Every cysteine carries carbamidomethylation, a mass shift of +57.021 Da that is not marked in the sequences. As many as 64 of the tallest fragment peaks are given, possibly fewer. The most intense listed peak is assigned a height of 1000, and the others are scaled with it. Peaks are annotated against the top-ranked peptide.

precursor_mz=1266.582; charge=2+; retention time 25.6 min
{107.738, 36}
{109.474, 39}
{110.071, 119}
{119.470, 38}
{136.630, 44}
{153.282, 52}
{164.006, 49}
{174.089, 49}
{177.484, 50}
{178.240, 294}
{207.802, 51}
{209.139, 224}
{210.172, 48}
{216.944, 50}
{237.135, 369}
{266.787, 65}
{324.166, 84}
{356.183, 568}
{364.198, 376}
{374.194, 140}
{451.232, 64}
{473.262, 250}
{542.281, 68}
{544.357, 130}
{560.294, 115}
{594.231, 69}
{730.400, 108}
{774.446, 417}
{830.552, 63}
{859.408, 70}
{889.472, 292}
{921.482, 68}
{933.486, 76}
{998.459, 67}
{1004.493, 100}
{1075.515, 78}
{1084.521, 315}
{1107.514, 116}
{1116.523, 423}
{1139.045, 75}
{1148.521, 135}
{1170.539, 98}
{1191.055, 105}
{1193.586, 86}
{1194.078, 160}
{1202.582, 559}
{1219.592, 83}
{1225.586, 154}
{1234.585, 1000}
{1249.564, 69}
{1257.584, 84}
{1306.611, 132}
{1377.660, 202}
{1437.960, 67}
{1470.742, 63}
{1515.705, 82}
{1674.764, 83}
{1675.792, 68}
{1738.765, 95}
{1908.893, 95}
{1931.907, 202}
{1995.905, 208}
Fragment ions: precursor-CH4SO++ 1234.585 | b3-H2O 356.183 | y20-CH4SO++ 1116.523 | y6 774.446 | b2 237.135 | y7 889.472 | b4 473.262 | a2 209.139 | y18-CH4SO 1995.905 | y12 1377.660 | b3 374.194 | y20++ 1148.521 | y4 544.357 | Imm-H 110.071 | b5 560.294 | b7 730.400 | y8 1004.493 | y15-CH4SO 1738.765 | precursor-H2O++ 1257.584 | internal-HVS 324.166 | y10 1219.592 | b5-H2O 542.281
Peptide: HVHVSGLM[Oxidation]MM[Oxidation]ASNTDDTEQIRK
Match confidence: 0.35
Alternatives: HVHVSGLMM[Oxidation]M[Oxidation]ASNTDDTEQIRK [0.30]; HVHVSGLM[Oxidation]M[Oxidation]MASNTDDTEQIRK [0.30]
Precursor neutral mass: 2531.149 Da

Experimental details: The origin of the sample is Prevotella intermedia ATCC 25611 = DSM 20706. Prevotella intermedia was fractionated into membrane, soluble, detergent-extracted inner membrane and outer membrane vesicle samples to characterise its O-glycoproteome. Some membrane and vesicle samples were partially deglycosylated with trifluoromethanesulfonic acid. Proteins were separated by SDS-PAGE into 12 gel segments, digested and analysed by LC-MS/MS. The sample: strain: ATCC 25611. The proteins underwent trypsin digestion. Spectra were recorded on Orbitrap Fusion Lumos using HCD fragmentation.